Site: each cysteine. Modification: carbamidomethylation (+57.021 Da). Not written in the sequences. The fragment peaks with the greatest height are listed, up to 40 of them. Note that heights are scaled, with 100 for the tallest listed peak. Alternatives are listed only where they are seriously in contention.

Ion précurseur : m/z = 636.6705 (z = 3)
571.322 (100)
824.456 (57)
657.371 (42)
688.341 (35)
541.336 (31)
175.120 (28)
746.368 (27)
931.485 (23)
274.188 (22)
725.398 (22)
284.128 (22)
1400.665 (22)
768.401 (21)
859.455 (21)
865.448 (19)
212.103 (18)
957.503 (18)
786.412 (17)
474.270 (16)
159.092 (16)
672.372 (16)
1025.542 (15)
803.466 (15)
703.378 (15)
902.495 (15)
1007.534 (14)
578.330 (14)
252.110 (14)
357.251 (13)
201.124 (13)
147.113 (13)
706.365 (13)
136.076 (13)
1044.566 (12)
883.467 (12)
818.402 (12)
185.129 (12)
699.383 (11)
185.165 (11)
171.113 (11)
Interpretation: LDLVHFVGGSPNTPAEVR
Match probability: 0.99
Runners-up: none close
Modifications: none; Error: -0.2 ppm; Intensity explained: 48%; Backbone bonds with an ion: 10 of 17; Order taken from the database: L1-H5, G8-S10, A15-E16
Marked peaks: {"175.120": "y1+", "201.124": "a2+", "212.103": "int(PN)", "274.188": "y2+", "474.270": "y4+", "571.322": "y5+", "578.330": "b5+", "672.372": "y6+", "725.398": "b6+", "768.401": "y7-H2O+", "786.412": "y7+", "824.456": "b7+", "865.448": "y8-H2O+", "883.467": "y8+", "1007.534": "b10-H2O+", "1025.542": "b10+"}

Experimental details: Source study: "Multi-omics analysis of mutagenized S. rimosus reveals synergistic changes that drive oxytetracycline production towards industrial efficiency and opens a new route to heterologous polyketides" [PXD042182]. Taxonomy: Streptomyces rimosus subsp. rimosus. Conditions of this sample: material: cells. enzyme=trypsin. Instrument: Q Exactive HF. Fragment peaks have been charge-reduced to 1+ wherever their charge could be determined.